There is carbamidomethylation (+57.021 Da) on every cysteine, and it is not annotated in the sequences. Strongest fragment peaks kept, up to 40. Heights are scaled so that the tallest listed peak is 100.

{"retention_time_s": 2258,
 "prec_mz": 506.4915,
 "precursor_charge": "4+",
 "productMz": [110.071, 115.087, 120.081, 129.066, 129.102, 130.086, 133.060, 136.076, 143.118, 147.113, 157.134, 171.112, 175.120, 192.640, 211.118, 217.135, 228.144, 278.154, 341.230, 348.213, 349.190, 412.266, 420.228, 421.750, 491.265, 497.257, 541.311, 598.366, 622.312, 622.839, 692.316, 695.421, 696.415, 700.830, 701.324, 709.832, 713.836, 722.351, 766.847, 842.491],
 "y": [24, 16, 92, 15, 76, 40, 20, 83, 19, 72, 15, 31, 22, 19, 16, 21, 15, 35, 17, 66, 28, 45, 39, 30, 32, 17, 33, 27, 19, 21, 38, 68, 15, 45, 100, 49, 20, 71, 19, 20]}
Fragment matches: 129.102: y1-H2O | 130.086: y1-NH3 | 136.076: immonium Y | 147.113: y1 | 211.118: b2-NH3 | 228.144: b2 | 278.154: y2 | 341.230: b3 | 349.190: y3 | 412.266: b4 | 420.228: y4 | 491.265: y5 | 541.311: b5 | 622.312: y6 | 692.316: b12-H2O^2 | 701.324: b12^2 | 766.847: b13^2
Putative IDs: {"ARLAEQ(-nh3)AERYDDMAAAMK": "65%"}

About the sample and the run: Organisms in this study: Homo sapiens and Mus musculus. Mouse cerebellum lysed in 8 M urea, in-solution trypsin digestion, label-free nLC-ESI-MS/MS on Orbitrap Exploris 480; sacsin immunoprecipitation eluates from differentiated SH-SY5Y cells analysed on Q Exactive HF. Sample details: strain: C57BL/6; material: cerebellum; genotype: wild type; extract: whole tissue lysate (8 M urea); method: Orbitrap Exploris 480. Protease used: trypsin. Fragmentation method: HCD.